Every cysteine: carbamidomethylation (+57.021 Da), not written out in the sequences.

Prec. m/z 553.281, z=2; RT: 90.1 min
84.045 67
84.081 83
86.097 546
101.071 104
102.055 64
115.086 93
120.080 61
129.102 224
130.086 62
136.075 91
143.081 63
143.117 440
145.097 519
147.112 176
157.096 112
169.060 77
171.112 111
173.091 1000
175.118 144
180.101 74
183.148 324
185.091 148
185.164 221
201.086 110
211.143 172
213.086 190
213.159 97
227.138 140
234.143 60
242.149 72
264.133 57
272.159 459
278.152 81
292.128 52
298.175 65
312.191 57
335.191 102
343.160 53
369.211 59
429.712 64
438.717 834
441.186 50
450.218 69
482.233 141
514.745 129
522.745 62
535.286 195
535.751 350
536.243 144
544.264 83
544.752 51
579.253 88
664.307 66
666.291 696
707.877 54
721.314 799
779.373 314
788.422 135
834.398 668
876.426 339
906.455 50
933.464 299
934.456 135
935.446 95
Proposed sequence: TAVIGQEEMK [0.99]
Modifications: none
Chemical formula: C46H80N12O17S
Calculated monoisotopic mass: 1104.5485 Da
Intensity explained: 41%
Bond coverage: 5 of 9
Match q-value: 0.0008
Termini: one end was not made by the enzyme
Residues whose order the peaks leave open: T1-A2, G5-E8
Assignments: 84.05 [immonium E-H2O], 84.08 [immonium K-NH3], 86.10 [immonium L/I], 101.07 [immonium Q], 102.06 [immonium E], 129.10 [y1-H2O], 130.09 [y1-NH3], 145.10 [a2], 147.11 [y1], 173.09 [b2], 272.16 [b3], 278.15 [y2], 721.31 [y6], 834.40 [y7], 933.46 [y8]

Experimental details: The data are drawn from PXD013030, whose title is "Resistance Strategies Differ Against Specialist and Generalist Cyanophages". The sample: organism: Synechococcus; treatment: cyanophage infection. Proteolysis: trypsin. For these measurements the instrument was Q Exactive and fragmentation was done by HCD.